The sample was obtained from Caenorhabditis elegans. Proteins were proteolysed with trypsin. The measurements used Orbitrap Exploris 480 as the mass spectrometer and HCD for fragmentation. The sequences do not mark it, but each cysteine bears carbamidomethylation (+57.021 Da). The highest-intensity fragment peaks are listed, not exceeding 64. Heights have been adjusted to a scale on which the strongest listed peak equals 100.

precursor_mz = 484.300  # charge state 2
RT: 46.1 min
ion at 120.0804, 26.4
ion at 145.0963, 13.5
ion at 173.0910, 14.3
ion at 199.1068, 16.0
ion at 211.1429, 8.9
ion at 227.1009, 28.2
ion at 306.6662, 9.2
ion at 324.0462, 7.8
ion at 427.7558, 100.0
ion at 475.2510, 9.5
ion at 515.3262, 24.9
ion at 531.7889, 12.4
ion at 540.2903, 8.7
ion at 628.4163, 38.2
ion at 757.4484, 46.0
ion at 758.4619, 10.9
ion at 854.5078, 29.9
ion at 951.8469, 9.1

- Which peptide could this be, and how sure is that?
    LPEINLIR [confident, 98%]

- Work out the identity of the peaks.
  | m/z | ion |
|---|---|
| 515.3262 | y4+ |
| 628.4163 | y5+ |
| 757.4484 | y6+ |
| 854.5078 | y7+ |
| 427.7558 | y7++ |
| 211.1429 | b2+ |
| 199.1068 | internal PE-CO |
| 227.1009 | internal PE |

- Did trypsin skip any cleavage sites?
  No site was missed.

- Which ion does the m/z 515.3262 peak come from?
  m/z 515.3262: y4+, the last 4 residues (NLIR), charge 1+.

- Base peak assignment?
  The signal at m/z 427.7558 is annotated y7++: the last 7 residues (PEINLIR), charge 2+.